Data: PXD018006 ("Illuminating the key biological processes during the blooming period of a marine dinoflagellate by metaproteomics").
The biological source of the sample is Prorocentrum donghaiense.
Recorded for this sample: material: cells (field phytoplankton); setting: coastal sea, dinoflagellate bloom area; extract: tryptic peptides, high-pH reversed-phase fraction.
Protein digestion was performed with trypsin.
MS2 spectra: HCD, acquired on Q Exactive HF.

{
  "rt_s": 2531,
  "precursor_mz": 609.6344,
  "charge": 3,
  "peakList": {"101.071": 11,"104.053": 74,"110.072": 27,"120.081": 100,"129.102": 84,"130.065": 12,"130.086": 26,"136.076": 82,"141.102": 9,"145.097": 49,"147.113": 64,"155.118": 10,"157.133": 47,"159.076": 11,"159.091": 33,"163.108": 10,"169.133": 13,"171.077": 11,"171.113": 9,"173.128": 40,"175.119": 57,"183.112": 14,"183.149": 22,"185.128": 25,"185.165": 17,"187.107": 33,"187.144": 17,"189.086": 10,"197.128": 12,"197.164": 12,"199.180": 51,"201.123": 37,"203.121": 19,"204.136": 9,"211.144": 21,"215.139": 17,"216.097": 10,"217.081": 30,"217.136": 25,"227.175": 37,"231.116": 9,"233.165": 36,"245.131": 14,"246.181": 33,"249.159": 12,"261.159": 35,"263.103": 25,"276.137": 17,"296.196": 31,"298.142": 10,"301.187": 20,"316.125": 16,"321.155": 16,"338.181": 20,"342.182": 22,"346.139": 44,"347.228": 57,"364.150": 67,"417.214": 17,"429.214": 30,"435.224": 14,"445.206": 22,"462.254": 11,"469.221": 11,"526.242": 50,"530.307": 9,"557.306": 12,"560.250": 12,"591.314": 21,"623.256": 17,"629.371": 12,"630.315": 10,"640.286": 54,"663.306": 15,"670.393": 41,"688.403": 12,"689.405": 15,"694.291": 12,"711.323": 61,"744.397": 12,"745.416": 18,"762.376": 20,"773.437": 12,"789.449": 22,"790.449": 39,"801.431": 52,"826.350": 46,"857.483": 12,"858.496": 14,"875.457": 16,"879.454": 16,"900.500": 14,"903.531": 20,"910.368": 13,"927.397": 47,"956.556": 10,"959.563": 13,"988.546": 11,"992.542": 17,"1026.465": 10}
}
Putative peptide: KIWELMVTDANGMYR
Estimated confidence: secure
Mods: none; Formula: C81H127N21O23S2; Calculated mass: 1825.8855 Da; Precursor mass error: -2.3 ppm; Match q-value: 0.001; Neutral mass: 1825.881 Da; Order not fixed by the main ion series: K1-E4
Identified fragments: imm. M = 104.053; imm. Y = 136.076; imm. W = 159.091; y1 = 175.119; y2-NH3 = 321.155; y2 = 338.181; int. IWE = 429.214; y3 = 469.221; y4 = 526.242; b4 = 557.306; int. WELM = 560.250; y5-NH3 = 623.256; y5 = 640.286; b5 = 670.393; y6-NH3 = 694.291; y6 = 711.323; a6 = 773.437; b6 = 801.431; y7 = 826.350; b7 = 900.500; y8-NH3 = 910.368; y8 = 927.397; y9 = 1026.465